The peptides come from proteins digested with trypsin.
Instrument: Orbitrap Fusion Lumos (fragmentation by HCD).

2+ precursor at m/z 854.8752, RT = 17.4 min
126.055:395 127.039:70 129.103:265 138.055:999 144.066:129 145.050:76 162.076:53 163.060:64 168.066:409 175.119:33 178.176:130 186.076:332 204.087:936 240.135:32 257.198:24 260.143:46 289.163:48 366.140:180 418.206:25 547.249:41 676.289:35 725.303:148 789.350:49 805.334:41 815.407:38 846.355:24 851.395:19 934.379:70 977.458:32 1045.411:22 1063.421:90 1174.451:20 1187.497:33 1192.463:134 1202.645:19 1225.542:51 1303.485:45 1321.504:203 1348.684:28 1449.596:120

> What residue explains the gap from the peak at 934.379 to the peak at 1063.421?
The spacing of 129.042 matches glutamate (E), whose residue mass is 129.043.

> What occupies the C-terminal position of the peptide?
Arginine, written R.

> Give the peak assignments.
y1+ at 175.119 | b2+ at 260.143 | y2+ at 289.163 | y3+ at 418.206 | y4+ at 547.249 | y5+ at 676.289 | y11++ at 725.303 | y12++ at 789.350 | y6+ at 805.334 | precursor-NH3++ at 846.355 | y7+ at 934.379 | y8-H2O+ at 1045.411 | y8+ at 1063.421 | y9-H2O+ at 1174.451 | y9+ at 1192.463 | y10-H2O+ at 1303.485 | y10+ at 1321.504 | y11+ at 1449.596

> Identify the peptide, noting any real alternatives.
MKKEEEEEEEENR
Match confidence: very high, 99%
Alternatives: none

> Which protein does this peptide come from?
Protein FAM177A1 (FAM177A1, Q8N128, Homo sapiens), residues 142 to 154; number of other genes with the same peptide: 3.

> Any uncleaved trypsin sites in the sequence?
2, on the C-terminal side of K2 and K3.

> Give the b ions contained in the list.
b2.

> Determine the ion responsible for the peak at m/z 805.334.
m/z 805.334: y6+, the last 6 residues (EEEENR), charge 1+.